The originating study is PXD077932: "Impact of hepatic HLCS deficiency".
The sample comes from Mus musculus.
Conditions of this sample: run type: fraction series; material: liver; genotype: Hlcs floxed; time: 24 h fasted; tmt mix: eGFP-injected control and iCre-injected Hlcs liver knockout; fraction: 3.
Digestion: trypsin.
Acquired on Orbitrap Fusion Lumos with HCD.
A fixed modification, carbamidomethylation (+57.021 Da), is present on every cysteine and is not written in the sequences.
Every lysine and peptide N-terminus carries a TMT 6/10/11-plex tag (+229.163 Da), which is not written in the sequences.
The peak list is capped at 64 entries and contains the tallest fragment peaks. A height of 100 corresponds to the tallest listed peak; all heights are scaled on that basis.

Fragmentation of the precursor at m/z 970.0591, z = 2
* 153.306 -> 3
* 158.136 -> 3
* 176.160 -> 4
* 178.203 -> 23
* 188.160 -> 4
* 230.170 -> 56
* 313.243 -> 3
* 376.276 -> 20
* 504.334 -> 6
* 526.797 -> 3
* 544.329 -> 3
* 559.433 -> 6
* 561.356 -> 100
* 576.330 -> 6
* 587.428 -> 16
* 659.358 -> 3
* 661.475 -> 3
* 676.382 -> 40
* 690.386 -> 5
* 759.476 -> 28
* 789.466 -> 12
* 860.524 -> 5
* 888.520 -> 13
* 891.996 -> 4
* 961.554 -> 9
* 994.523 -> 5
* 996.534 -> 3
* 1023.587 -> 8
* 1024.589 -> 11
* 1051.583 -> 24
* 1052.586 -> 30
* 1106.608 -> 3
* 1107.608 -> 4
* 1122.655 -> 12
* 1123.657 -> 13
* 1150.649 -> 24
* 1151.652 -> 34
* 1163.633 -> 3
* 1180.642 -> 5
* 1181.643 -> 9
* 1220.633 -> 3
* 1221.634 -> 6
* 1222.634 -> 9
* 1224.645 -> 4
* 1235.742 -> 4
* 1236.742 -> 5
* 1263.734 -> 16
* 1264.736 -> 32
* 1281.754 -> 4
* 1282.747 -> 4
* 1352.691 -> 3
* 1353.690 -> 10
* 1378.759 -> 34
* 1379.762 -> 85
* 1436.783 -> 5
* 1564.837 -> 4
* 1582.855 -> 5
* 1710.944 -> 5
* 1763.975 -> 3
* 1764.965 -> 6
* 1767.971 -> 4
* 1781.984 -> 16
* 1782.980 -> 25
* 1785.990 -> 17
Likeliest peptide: KGDEYVIN(deam)GQK (confidence 99%)
Formula: C78[13C]12H146N17[15N]3O26; Calculated monoisotopic mass: 1938.1031 Da; Precursor mass error: +0.3 ppm; Share of listed intensity explained: 57%; Bonds covered: 9 of 10; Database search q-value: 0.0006; Protein: Medium-chain specific acyl-CoA dehydrogenase, mitochondrial (Acadm, P45952)
Explained peaks:
* 153.306 -> 3 ?
* 158.136 -> 3 ?
* 176.160 -> 4 ?
* 178.203 -> 23 ?
* 188.160 -> 4 ?
* 230.170 -> 56 intact tag
* 313.243 -> 3 ?
* 376.276 -> 20 y1
* 504.334 -> 6 y2
* 526.797 -> 3 ?
* 544.329 -> 3 y3-NH3
* 559.433 -> 6 a1
* 561.356 -> 100 y3
* 576.330 -> 6 ?
* 587.428 -> 16 b1
* 659.358 -> 3 y4-NH3
* 661.475 -> 3 ?
* 676.382 -> 40 y4
* 690.386 -> 5 ?
* 759.476 -> 28 b3
* 789.466 -> 12 y5
* 860.524 -> 5 a4
* 888.520 -> 13 b4
* 891.996 -> 4 ?
* 961.554 -> 9 parent-NH3++
* 994.523 -> 5 ?
* 996.534 -> 3 ?
* 1023.587 -> 8 a5
* 1024.589 -> 11 ?
* 1051.583 -> 24 b5
* 1052.586 -> 30 b5 13C
* 1106.608 -> 3 ?
* 1107.608 -> 4 ?
* 1122.655 -> 12 a6
* 1123.657 -> 13 a6 13C
* 1150.649 -> 24 b6
* 1151.652 -> 34 ?
* 1163.633 -> 3 ?
* 1180.642 -> 5 y8
* 1181.643 -> 9 ?
* 1220.633 -> 3 ?
* 1221.634 -> 6 ?
* 1222.634 -> 9 ?
* 1224.645 -> 4 ?
* 1235.742 -> 4 a7
* 1236.742 -> 5 a7 13C
* 1263.734 -> 16 b7
* 1264.736 -> 32 ?
* 1281.754 -> 4 ?
* 1282.747 -> 4 ?
* 1352.691 -> 3 y10
* 1353.690 -> 10 ?
* 1378.759 -> 34 b8
* 1379.762 -> 85 ?
* 1436.783 -> 5 ?
* 1564.837 -> 4 ?
* 1582.855 -> 5 ?
* 1710.944 -> 5 ?
* 1763.975 -> 3 ?
* 1764.965 -> 6 ?
* 1767.971 -> 4 ?
* 1781.984 -> 16 ?
* 1782.980 -> 25 ?
* 1785.990 -> 17 ?